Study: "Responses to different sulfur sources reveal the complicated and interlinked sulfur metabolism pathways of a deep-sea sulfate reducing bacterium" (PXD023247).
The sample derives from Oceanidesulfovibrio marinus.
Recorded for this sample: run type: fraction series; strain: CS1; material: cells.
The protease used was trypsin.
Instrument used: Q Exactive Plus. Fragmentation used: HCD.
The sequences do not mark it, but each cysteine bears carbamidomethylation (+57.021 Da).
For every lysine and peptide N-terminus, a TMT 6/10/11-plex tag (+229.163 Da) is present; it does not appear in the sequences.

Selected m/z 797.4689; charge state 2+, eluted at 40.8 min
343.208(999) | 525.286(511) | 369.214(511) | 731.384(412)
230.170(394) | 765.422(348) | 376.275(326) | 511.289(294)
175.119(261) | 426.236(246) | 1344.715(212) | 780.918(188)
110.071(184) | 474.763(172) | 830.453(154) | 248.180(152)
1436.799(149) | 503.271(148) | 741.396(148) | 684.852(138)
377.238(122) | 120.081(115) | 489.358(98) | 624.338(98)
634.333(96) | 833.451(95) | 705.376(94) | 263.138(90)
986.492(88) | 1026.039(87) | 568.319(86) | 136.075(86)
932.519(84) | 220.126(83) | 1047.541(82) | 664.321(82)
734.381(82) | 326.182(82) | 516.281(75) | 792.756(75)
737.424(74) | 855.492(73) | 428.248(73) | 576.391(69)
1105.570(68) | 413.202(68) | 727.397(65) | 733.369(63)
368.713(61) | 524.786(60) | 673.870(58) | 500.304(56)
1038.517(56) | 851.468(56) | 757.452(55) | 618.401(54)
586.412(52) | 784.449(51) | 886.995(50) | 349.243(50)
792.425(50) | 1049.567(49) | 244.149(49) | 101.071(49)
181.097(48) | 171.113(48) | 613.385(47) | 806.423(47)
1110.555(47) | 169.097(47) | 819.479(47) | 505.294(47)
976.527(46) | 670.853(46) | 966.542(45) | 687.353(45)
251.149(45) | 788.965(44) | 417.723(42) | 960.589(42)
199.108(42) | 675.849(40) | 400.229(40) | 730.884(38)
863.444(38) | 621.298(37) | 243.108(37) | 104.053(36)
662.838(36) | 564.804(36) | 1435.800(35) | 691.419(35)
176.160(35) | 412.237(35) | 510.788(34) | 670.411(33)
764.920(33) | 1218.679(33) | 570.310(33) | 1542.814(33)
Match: FQEATGIELK, 90%
Modifications: only the fixed ones | Chemical formula: C67[13C]8H122N14[15N]2O21 | Intensity explained: 16% | Bonds covered: 9 of 9 | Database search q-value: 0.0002 | Source protein: Tungsten ABC transporter substrate-binding protein (DQK91_04890, A0A6P1ZKL6) | Precursor neutral mass: 1592.923 Da | Stretches of unproven order: none
Assigned peaks: immonium Q at 101.071 | immonium F at 120.081 | intact tag at 230.170 | a1 at 349.243 | y1 at 376.275 | b1 at 377.238 | y2 at 489.358 | b2 at 505.294 | y3 at 618.401 | b3 at 634.333 | b4 at 705.376 | b5 at 806.423 | b6 at 863.444 | y7 at 960.589 | b7 at 976.527 | b8 at 1105.570